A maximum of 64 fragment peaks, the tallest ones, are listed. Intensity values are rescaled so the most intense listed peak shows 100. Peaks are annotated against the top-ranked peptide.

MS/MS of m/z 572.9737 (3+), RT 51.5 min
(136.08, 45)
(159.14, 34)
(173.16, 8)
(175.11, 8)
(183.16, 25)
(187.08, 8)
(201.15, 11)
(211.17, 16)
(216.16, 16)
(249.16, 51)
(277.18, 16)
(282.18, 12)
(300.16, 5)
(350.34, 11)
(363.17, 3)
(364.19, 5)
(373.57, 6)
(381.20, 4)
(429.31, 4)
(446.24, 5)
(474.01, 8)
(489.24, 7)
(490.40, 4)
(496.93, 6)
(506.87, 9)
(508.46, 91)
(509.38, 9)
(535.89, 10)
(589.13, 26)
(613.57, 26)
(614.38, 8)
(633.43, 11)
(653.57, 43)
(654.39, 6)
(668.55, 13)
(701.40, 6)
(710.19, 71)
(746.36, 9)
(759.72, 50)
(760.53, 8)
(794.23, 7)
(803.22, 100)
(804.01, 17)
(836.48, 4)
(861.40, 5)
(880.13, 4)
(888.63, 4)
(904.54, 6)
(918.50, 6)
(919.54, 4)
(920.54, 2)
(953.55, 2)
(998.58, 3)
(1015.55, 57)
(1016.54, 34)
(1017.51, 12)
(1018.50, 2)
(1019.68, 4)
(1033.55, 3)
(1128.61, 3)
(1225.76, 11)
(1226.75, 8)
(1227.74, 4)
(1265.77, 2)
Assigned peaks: {"175.11": "y1", "489.24": "y3", "633.43": "y5", "746.36": "y6", "861.40": "y7", "918.50": "y8", "1015.55": "y9", "508.46": "y9²⁺", "1128.61": "y10", "1225.76": "y11", "613.57": "y11²⁺", "277.18": "b2", "364.19": "b3", "589.13": "b5", "998.58": "y9-NH3", "668.55": "y12-H2O²⁺", "953.55": "b9-H2O", "249.16": "a2", "282.18": "y7-H2O³⁺ or y7-NH3³⁺", "136.08": "imm Y", "159.14": "imm W", "919.54": "y8 isotope", "1016.54": "y9 isotope", "1226.75": "y11 isotope"}
Leading candidate: YLSQPLPGDLGSWKR, probability 0.99
PTMs: none | Molecular formula: C79H121N21O22 | Cleavages seen: 11 of 14 | Observed mass: 1715.899 Da

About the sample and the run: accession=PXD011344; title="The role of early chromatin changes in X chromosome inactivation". Taxon: Mus musculus. Sample details: strain: TX1072 female embryonic stem cell line or derived clone; material: embryonic stem cell nuclear extract; extract: anti-FLAG immunoprecipitation, on-bead digest. The peptides come from proteins digested with trypsin. Instrument: Orbitrap Fusion (fragmentation by HCD). Expect fragment mass errors of up to 0.5 m/z.